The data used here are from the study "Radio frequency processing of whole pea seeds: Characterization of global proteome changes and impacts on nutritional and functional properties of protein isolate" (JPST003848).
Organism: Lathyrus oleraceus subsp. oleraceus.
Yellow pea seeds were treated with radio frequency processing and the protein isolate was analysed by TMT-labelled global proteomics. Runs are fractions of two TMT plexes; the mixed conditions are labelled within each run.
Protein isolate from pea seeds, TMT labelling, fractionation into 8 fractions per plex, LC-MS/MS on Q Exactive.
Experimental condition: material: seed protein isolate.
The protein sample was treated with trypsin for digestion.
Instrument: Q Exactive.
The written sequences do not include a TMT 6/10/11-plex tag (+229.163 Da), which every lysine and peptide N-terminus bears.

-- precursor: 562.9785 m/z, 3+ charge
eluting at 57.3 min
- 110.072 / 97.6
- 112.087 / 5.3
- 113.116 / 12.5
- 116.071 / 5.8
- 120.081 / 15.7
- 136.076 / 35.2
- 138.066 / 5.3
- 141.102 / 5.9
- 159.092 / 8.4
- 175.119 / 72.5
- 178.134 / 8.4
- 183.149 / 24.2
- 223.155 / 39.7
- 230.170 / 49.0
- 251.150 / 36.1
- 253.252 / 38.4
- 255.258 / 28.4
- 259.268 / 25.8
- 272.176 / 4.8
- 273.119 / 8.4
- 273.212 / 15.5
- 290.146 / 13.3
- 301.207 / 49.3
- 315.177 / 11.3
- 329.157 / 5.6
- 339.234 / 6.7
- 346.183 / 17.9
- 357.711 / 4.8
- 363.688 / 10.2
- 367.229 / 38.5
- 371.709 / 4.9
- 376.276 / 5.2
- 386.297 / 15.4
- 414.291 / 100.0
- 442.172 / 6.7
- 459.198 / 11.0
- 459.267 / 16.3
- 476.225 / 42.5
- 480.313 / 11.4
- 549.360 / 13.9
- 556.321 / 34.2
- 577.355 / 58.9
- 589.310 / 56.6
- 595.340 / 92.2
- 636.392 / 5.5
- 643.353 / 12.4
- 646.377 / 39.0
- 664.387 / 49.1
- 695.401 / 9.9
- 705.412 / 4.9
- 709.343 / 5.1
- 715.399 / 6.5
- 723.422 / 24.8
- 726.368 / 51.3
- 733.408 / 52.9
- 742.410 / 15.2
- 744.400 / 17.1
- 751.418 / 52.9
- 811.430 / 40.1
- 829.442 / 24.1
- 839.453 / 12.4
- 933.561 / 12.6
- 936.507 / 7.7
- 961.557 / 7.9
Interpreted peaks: 175.119 is y1 +R | 290.146 is y2 +D | 476.225 is y3 +W | 589.310 is y4 +I | 726.368 is y5 +H | 363.688 is y5^2 | 839.453 is y6 +I | 936.507 is y7 +P | 301.207 is b1 +A | 414.291 is b2 +L | 577.355 is b3 +Y | 664.387 is b4 +S | 751.418 is b5 +S | 961.557 is b7 +PI | 273.119 is y2-17 | 459.198 is y3-17 | 709.343 is y5-17 | 646.377 is b4-18 | 733.408 is b5-18 | 273.212 is a1 | 386.297 is a2 | 549.360 is a3 | 636.392 is a4 | 723.422 is a5 | 933.561 is a7 | 223.155 is IH-28 internal | 251.150 is IH internal | 110.072 is H immonium | 112.087 is R-17 immonium | 136.076 is Y immonium | 159.092 is W immonium | 230.170 is intact tag
Best match: ALYSSPIHIWDR
Certainty: firm, 99%
Modified residues: only the fixed ones; Chemical formula: C76[13C]4H120N19[15N]O20; Monoisotopic mass: 1685.9092 Da; Precursor error: +2.6 ppm; Share of listed intensity explained: 65%; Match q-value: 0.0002; Precursor neutral mass: 1685.914 Da